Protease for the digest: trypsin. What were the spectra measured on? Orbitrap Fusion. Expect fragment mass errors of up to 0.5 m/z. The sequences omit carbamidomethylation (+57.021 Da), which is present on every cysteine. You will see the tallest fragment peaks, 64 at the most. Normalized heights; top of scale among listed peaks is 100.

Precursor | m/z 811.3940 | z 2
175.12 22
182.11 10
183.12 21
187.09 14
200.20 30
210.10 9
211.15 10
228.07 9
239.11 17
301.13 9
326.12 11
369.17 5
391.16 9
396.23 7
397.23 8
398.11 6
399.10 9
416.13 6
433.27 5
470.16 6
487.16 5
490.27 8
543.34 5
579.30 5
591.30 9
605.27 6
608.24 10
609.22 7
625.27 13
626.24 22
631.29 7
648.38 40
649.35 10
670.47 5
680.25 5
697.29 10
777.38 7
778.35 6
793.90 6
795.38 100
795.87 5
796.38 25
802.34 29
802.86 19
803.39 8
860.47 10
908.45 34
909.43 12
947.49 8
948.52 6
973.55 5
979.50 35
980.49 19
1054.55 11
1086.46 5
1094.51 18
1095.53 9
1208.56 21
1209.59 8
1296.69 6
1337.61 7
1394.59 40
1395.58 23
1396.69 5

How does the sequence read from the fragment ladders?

The neutral mass calculated from the precursor m/z 811.3940 and charge 2+ is 1620.773 Da.

y ions in order from the C-terminus, measured from water plus a proton (19.018):
y1 175.12: +156.10 = R
y3 391.16: +216.04 = tentatively D + T, or E + S, order unknown
y4 490.27: +99.11 = V
y5 591.30: +101.03 = T
y6 648.38: +57.08 = G
y7 795.38: +147.00 = F
y8 908.45: +113.07 = L/I
y9 979.50: +71.05 = A
y10 1094.51: +115.01 = D
y11 1208.56: +114.05 = N
y12 1337.61: +129.05 = E
y13 1394.59: +56.98 = G
Step from the final y ion to the whole peptide (MH+): 227.19 = tentatively A + R, or K/Q + V, or L/I + N, order unknown

Reading, N- to C-terminus: [227.19]GENDALFGTV[216.04]R (unresolved stretches are given as masses). Each L may be isoleucine.

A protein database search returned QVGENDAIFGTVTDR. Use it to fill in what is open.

227.19: QV, 227.127 by calculation
216.04: TD, 216.075 by calculation
Total: 1620.774 Da calculated, 1620.773 Da from the precursor.

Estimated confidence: near certain
Explained peaks: 175.12 y1, 200.20 a2, 210.10 b2-H2O, 211.15 b2-NH3, 228.07 b2, 391.16 y3, 396.23 b4-H2O, 397.23 b4-NH3, 490.27 y4, 591.30 y5, 605.27 y11^2, 625.27 b6-H2O, 626.24 b6-NH3, 631.29 y6-NH3, 648.38 y6, 649.35 y6 M+1, 697.29 b7-NH3, 777.38 y7-H2O, 795.38 y7, 802.34 precursor-H2O^2, 908.45 y8, 909.43 y8 M+1, 979.50 y9, 980.49 y9 M+1, 1094.51 y10, 1095.53 y10 M+1, 1208.56 y11, 1209.59 y11 M+1, 1337.61 y12, 1394.59 y13, 1395.58 y13 M+1